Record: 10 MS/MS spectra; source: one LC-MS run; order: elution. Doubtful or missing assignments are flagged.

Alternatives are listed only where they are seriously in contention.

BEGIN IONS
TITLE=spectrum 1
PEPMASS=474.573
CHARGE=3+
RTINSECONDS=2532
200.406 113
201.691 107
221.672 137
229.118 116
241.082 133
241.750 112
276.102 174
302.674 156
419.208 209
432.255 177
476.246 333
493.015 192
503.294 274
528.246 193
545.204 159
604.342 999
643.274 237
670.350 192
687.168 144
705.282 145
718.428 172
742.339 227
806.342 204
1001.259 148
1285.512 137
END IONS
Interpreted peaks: {"432.26": "y3", "503.29": "y4", "604.34": "y5", "302.67": "y5²⁺", "276.10": "b2", "705.28": "b7", "545.20": "b5-H2O"}
Call: M(+15.99)QEASAAITAERK (confidence 0.90)
Modified residues: oxidation on M1
Elemental formula: C57H100N18O22S
Calculated mass: 1420.6980 Da
Cleavages seen: 5 of 12
Residues whose order the peaks leave open: M1-Q2, E3-A7, E11-K13

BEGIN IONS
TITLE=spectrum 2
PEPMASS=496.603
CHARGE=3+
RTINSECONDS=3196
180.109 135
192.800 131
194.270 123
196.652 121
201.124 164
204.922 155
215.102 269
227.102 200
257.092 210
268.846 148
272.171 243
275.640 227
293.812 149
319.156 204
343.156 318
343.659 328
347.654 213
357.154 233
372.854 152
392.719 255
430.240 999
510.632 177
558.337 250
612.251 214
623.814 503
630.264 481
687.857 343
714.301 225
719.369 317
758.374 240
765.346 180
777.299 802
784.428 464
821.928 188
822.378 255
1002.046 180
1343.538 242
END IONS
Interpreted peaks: {"430.24": "y4", "558.34": "y5", "784.43": "y7", "392.72": "y7²⁺", "623.81": "y11²⁺", "687.86": "y12²⁺"}
Call: IKNSFNPEKPGTR (confidence 0.90)
Modified residues: none
Elemental formula: C65H106N20O20
Calculated mass: 1486.7892 Da
Cleavages seen: 5 of 12
Residues whose order the peaks leave open: N3-N6, P7-E8, P10-R13

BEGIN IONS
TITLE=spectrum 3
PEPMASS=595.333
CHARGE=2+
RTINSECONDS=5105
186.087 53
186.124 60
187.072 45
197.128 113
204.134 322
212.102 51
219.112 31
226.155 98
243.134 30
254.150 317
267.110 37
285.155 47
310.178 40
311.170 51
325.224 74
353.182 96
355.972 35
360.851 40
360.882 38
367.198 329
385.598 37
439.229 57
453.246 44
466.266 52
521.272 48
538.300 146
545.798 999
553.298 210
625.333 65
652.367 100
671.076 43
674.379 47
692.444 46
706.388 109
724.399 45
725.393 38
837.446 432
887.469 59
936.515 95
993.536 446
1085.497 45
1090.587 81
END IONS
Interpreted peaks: {"204.13": "y2", "367.20": "y3", "466.27": "y4", "553.30": "y5", "652.37": "y6", "837.45": "y8", "936.52": "y9", "993.54": "y10", "1090.59": "y11", "545.80": "y11²⁺", "197.13": "b2", "254.15": "b3", "538.30": "b6", "724.40": "b8", "186.12": "y2-H2O", "521.27": "b6-NH3", "706.39": "b8-H2O", "226.16": "a3", "186.09": "GQ internal", "285.16": "VGQ internal", "311.17": "PGVG internal", "439.23": "PGVGQ internal"}
Call: VPGVGQVSVYGK (confidence 0.99)
Modified residues: none
Elemental formula: C54H88N14O16
Calculated mass: 1188.6503 Da
Cleavages seen: 9 of 11
Residues whose order the peaks leave open: G5-Q6, G11-K12

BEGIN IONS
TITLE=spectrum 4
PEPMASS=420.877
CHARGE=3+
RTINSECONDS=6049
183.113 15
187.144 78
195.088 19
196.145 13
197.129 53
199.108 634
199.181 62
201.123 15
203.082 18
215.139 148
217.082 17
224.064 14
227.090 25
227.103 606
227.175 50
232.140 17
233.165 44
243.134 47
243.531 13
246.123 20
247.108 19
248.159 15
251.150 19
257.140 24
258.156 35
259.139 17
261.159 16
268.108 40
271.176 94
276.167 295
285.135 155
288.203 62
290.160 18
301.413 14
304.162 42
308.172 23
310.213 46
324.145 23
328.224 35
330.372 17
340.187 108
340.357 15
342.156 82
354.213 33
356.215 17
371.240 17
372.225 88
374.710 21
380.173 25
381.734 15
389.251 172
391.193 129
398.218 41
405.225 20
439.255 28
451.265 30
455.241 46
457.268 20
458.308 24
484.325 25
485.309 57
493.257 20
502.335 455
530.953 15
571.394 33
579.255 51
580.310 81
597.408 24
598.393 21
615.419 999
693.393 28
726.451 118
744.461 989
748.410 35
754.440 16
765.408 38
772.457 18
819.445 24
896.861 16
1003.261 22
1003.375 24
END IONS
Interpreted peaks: {"276.17": "y2", "391.19": "y3", "579.26": "y5", "285.14": "b2", "342.16": "b3", "455.24": "b4", "258.16": "y2-H2O", "259.14": "y2-NH3", "324.15": "b3-H2O", "257.14": "a2"}
Call: FHGILNGMDTR (confidence 0.90)
Modified residues: none
Elemental formula: C54H85N17O16S
Calculated mass: 1259.6081 Da
Cleavages seen: 6 of 10
Residues whose order the peaks leave open: F1-H2, L5-N6, G7-M8, T10-R11

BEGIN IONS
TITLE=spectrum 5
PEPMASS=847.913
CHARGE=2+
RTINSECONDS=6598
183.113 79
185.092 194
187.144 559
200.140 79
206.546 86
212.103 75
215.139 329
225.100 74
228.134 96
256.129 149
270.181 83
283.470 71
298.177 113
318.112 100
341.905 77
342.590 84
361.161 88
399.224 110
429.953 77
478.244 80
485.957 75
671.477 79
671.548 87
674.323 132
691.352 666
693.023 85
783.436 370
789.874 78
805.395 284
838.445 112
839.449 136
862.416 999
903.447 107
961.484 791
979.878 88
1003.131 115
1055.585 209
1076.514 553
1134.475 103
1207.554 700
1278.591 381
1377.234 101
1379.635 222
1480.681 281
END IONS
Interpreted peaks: {"691.35": "y6", "805.40": "y7", "862.42": "y8", "961.48": "y9", "1076.51": "y10", "1207.55": "y11", "1278.59": "y12", "1379.64": "y13", "1480.68": "y14", "215.14": "b2", "674.32": "y6-NH3", "298.18": "b3-H2O", "399.22": "b4-H2O", "187.14": "a2", "185.09": "PS internal", "212.10": "NP internal", "318.11": "AMD internal"}
Call: TLTTAMDVGNPSNFAR (confidence 0.99)
Modified residues: none
Elemental formula: C71H115N21O25S
Calculated mass: 1693.8094 Da
Cleavages seen: 9 of 15
Residues whose order the peaks leave open: T1-L2, P11-R16

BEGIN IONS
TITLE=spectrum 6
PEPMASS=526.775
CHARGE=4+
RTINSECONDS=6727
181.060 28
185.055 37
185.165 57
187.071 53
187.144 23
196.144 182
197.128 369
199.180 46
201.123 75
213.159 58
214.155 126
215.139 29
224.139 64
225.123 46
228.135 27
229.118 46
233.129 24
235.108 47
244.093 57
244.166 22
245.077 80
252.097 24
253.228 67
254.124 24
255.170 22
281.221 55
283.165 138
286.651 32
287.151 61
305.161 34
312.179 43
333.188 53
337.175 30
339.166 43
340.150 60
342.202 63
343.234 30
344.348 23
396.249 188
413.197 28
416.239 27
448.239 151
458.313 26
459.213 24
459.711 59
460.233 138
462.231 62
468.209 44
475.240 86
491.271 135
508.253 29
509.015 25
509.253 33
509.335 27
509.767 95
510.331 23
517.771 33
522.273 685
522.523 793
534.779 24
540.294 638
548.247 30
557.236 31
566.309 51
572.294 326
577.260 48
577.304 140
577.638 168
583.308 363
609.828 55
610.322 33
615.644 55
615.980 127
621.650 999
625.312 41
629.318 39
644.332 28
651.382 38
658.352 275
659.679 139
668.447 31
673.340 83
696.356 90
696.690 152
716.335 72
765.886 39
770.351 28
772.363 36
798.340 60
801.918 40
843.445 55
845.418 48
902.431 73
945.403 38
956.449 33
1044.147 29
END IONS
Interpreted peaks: {"333.19": "y3", "462.23": "y4", "577.26": "y5", "460.23": "y8²⁺", "509.77": "y9²⁺", "566.31": "y10²⁺", "609.83": "y11²⁺", "658.35": "y12²⁺", "491.27": "y13³⁺", "540.29": "y14³⁺", "583.31": "y15³⁺", "621.65": "y16³⁺", "716.34": "y6-NH3", "902.43": "y8-NH3", "224.14": "b2-H2O", "225.12": "b2-NH3", "339.17": "b3-H2O", "340.15": "b3-NH3", "468.21": "b4-H2O", "772.36": "b6-NH3", "956.45": "b8-NH3", "534.78": "b9-H2O²⁺", "214.16": "a2", "522.27": "precursor-H2O⁴⁺", "522.52": "precursor-NH3⁴⁺", "185.17": "LV-CO internal", "201.12": "SL internal", "213.16": "LV internal", "229.12": "ID internal", "245.08": "DE internal", "548.25": "DEFR internal"}
Call: QIDEFRPSLVSVRDEASR (confidence 0.99)
Modified residues: none
Elemental formula: C89H146N28O31
Calculated mass: 2103.0709 Da
Cleavages seen: 12 of 17
Residues whose order the peaks leave open: Q1-I2, S11-R13, A16-R18

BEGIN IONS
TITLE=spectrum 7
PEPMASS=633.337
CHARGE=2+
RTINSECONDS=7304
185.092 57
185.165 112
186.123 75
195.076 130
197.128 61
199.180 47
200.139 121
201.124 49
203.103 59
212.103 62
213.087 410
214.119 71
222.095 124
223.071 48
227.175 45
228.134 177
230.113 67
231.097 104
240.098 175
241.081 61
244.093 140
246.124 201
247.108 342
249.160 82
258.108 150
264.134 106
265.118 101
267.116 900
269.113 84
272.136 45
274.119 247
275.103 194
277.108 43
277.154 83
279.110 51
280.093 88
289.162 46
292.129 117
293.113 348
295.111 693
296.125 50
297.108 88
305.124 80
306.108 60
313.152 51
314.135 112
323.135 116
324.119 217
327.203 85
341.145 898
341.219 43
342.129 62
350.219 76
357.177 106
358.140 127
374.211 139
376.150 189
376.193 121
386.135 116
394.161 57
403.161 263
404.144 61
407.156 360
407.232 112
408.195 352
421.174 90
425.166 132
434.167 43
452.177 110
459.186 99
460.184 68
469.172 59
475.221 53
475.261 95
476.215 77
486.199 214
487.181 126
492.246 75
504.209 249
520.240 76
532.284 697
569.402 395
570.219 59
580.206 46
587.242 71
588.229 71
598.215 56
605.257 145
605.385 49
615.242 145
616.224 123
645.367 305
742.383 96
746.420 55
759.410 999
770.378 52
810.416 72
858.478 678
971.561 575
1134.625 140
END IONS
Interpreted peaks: {"289.16": "y3", "376.19": "y4", "475.26": "y5", "532.28": "y6", "645.37": "y7", "759.41": "y8", "858.48": "y9", "971.56": "y10", "1134.63": "y11", "295.11": "b2", "408.20": "b3", "272.14": "y3-NH3", "742.38": "y8-NH3", "267.12": "a2", "327.20": "LVN internal"}
Call: MYLVNLGVSGGR (confidence 0.99)
Modified residues: none
Elemental formula: C55H92N16O16S
Calculated mass: 1264.6598 Da
Cleavages seen: 9 of 11
Residues whose order the peaks leave open: G10-R12

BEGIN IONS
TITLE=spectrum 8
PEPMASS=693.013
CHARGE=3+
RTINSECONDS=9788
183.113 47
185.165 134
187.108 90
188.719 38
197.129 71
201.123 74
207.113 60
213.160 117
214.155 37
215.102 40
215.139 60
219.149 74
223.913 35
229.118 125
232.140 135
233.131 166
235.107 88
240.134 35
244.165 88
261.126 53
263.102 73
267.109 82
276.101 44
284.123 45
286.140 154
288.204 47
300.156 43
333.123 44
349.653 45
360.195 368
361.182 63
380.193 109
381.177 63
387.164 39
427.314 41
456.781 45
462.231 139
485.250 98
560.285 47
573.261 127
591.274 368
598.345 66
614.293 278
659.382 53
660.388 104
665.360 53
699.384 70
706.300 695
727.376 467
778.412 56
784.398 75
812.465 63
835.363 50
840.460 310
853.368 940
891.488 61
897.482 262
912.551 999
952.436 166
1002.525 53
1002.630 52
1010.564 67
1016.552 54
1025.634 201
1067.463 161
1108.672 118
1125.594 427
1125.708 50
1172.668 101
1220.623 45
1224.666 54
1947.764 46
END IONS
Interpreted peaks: {"232.14": "y2", "361.18": "y3", "462.23": "y4", "591.27": "y5", "706.30": "y6", "853.37": "y7", "952.44": "y8", "1067.46": "y9", "235.11": "b2", "485.25": "b4", "614.29": "b5", "727.38": "b6", "840.46": "b7", "897.48": "b8", "1010.56": "b9", "1125.59": "b10", "1224.67": "b11", "573.26": "y5-H2O", "835.36": "y7-H2O", "207.11": "a2", "699.38": "a6", "812.47": "a7", "187.11": "DV-CO internal", "201.12": "LD-CO internal", "215.10": "DV internal", "229.12": "LD internal", "263.10": "FD internal", "267.11": "HE internal", "286.14": "GLD internal", "380.19": "IHE internal"}
Call: AYIHELIGLDVFDETEGR (confidence 0.99)
Modified residues: none
Elemental formula: C93H141N23O31
Calculated mass: 2076.0164 Da
Cleavages seen: 14 of 17
Residues whose order the peaks leave open: A1-Y2, I3-H4, G17-R18

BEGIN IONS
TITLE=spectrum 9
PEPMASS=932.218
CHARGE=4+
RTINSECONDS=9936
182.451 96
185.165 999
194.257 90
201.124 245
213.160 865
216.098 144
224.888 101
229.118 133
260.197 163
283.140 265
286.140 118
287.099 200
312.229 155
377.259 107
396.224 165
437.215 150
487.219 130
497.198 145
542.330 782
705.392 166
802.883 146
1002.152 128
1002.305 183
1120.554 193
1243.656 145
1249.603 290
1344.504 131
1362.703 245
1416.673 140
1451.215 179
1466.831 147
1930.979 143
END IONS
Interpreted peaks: {"260.20": "y2", "542.33": "y5", "705.39": "y6", "1120.55": "y10", "1249.60": "y11", "213.16": "b2", "312.23": "b3", "185.17": "a2", "201.12": "VE-CO internal", "216.10": "SQ internal", "229.12": "VE internal", "283.14": "PGQ internal", "286.14": "VEG internal", "287.10": "GDN internal", "396.22": "PGQI internal", "437.22": "LAHD internal"}
Call: VIVEGDNVSDSQADVLAHDIASKIESEAQYPGQIK (confidence 0.60)

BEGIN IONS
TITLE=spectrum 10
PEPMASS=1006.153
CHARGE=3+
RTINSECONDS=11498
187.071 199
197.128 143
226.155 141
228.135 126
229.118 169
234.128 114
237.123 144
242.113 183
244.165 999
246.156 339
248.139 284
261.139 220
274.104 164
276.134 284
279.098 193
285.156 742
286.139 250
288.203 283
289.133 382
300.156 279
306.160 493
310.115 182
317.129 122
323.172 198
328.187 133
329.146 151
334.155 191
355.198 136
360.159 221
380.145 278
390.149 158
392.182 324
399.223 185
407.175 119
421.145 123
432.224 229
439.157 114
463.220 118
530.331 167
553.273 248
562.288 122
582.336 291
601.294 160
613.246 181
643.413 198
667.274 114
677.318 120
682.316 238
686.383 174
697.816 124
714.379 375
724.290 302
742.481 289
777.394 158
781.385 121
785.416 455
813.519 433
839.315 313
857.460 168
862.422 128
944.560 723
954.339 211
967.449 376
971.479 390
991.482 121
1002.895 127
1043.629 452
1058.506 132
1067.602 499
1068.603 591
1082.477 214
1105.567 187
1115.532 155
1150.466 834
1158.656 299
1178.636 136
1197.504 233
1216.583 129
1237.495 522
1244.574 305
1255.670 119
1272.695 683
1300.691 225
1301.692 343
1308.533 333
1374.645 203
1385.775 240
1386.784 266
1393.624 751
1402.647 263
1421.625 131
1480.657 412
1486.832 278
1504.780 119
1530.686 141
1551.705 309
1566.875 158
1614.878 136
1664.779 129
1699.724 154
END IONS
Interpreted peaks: {"244.17": "y2", "553.27": "y5", "682.32": "y6", "781.39": "y7", "967.45": "y9", "1082.48": "y10", "1197.50": "y11", "1393.62": "y13", "1480.66": "y14", "1551.71": "y15", "1664.78": "y16", "285.16": "b3", "432.22": "b4", "862.42": "b8", "226.16": "y2-H2O"}
Call: GVQFMLDAVIDYLASPVDDGEVEGHDPK (confidence 0.90)
Modified residues: none
Elemental formula: C133H202N32O46S
Calculated mass: 3015.4172 Da
Cleavages seen: 14 of 27
Residues whose order the peaks leave open: G1-Q3, M5-A8, V9-Y12, P16-V17, G20-E21, G24-D26, P27-K28
Probable co-eluting peptide: SRDELLAGESGESAQTLNDVMAVLLELR, 3+, precursor 1006.18. Ions: y2 288.20, y4 530.33, b5 601.29, y5 643.41, b6 714.38, y6 742.48, b7 785.42, y7 813.52, y8 944.56, b9 971.48, y9 1043.63, b10 1058.51, b11 1115.53, y10 1158.66, b12 1244.57, y11 1272.70, b14 1402.65, y13 1486.83

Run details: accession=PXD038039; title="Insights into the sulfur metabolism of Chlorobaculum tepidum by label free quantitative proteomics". The sample derives from Chlorobaculum tepidum TLS. Label-free proteomics of the green sulfur bacterium Chlorobaculum tepidum at different metabolic states: sulfur production (10 h), start (20 h) and end (40 h) of sulfur consumption after incubation. Whole cell lysates and purified extracellular sulfur globules were analysed. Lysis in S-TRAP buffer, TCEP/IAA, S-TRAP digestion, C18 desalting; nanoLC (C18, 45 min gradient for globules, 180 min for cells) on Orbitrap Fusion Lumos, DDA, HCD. Experimental condition: material: whole cell lysate; time: 40 hours post incubation. The proteins were cleaved with trypsin. Fragmentation used: HCD.